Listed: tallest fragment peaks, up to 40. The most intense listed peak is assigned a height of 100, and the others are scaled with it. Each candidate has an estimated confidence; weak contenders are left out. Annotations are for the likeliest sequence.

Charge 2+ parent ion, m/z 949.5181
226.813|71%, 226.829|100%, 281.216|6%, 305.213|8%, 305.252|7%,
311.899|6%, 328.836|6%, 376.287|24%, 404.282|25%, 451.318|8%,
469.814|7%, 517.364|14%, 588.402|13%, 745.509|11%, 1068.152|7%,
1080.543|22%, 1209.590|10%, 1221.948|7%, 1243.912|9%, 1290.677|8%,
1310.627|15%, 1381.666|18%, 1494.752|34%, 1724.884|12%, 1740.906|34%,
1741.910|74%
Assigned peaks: 305.21 = whole tag, 376.29 = a1+, 404.28 = b1+, 517.36 = b2+, 588.40 = b3+, 1080.54 = y11+, 1209.59 = y12+, 1310.63 = y13+, 1381.67 = y14+, 1494.75 = y15+
Plausible peptides:
- [+304.2071]-VLATEGASSQGLAAYR (probable, 90%)
Molecular formula: C76[13C]7H137N21[15N]2O27
Calculated mass: 1897.0230 Da
Matched intensity: 33%
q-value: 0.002
Observed mass: 1897.022 Da

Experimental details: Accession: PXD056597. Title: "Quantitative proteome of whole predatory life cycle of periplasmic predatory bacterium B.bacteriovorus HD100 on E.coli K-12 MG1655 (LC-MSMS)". The material is from Bdellovibrio bacteriovorus HD100. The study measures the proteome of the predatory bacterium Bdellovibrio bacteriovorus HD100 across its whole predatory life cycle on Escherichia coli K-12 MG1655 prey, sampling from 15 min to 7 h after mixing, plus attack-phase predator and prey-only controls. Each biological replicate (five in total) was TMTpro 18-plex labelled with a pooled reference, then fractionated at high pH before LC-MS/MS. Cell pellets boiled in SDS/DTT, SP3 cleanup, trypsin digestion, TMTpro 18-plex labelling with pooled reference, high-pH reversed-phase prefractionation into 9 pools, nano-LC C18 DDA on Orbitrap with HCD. The sample: strain: HD100 and K-12 MG1655; material: cell pellet; genotype: wild type; medium: Ca/HEPES buffer. Proteins were subjected to digestion with trypsin. Instrument of acquisition: Orbitrap Fusion Lumos.